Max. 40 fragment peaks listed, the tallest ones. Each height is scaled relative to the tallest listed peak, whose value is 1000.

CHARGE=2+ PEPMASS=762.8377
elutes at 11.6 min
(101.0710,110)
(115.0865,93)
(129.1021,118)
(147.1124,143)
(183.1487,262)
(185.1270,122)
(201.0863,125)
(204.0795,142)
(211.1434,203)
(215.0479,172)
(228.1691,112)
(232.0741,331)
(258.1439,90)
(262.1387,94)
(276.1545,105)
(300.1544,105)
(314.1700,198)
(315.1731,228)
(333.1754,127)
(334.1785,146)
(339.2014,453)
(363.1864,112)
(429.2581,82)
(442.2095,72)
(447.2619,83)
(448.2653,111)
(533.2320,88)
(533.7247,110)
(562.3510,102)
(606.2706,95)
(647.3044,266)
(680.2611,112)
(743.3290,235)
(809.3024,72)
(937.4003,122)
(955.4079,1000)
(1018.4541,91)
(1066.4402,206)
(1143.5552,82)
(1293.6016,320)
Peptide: AC[+57.0215]PLQPDHTNDEK (0.99)
Formula: C62H97N19O24S | Precursor mass error: -4.3 ppm | Bond coverage: 7 of 12 | From protein: PCNA-associated factor (PCLAF, Q15004) | Measured neutral mass: 1523.661 Da | Order not shown by the fragments: A1-C2, P3-L4, P6-D7, T9-D11
Peak annotations:
(101.0710,110) <imm Q>
(115.0865,93) <?>
(129.1021,118) <y1-H2O>
(147.1124,143) <y1>
(183.1487,262) <internal PL-CO>
(185.1270,122) <?>
(201.0863,125) <?>
(204.0795,142) <a2>
(211.1434,203) <internal PL>
(215.0479,172) <?>
(228.1691,112) <?>
(232.0741,331) <b2>
(258.1439,90) <y2-H2O>
(262.1387,94) <?>
(276.1545,105) <y2>
(300.1544,105) <?>
(314.1700,198) <?>
(315.1731,228) <?>
(333.1754,127) <?>
(334.1785,146) <?>
(339.2014,453) <internal PLQ>
(363.1864,112) <?>
(429.2581,82) <?>
(442.2095,72) <b4>
(447.2619,83) <?>
(448.2653,111) <?>
(533.2320,88) <y9-H2O^2>
(533.7247,110) <y9-NH3^2>
(562.3510,102) <?>
(606.2706,95) <y5>
(647.3044,266) <y11^2>
(680.2611,112) <internal PDHTND>
(743.3290,235) <y6>
(809.3024,72) <?>
(937.4003,122) <y8-H2O>
(955.4079,1000) <y8>
(1018.4541,91) <?>
(1066.4402,206) <y9-NH3>
(1143.5552,82) <?>
(1293.6016,320) <y11>

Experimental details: The sample is from Homo sapiens. Sample details: strain: HEK293; material: cells; extract: total proteome; method: SILAC labelling; fraction: 06. For digestion, trypsin was used. Fragmentation type: HCD.